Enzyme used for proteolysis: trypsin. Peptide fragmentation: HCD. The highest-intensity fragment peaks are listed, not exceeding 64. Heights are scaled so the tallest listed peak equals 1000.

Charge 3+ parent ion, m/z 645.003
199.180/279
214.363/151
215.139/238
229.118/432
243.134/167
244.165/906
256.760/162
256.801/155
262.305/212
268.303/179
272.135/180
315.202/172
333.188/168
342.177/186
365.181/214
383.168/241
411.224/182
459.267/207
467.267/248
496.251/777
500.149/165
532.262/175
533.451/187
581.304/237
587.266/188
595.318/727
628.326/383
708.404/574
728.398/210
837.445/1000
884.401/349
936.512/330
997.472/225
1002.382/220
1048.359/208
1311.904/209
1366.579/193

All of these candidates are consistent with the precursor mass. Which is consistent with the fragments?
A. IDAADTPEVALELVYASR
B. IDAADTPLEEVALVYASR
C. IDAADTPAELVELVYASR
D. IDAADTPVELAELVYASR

IDAADTPAELVELVYASR, candidate C.

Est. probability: 99%
Fragment annotation: 333.188: y(3) +ASR, 496.251: y(4) +Y, 595.318: y(5) +V, 708.404: y(6) +L, 837.445: y(7) +E, 936.512: y(8) +V, 229.118: b(2) +ID, 587.266: b(6), 884.401: b(9) +PAE, 997.472: b(10) +L, 581.304: y(10)-NH3 2+, 215.139: internal-EL-CO, 243.134: internal-EL, 411.224: internal-PAEL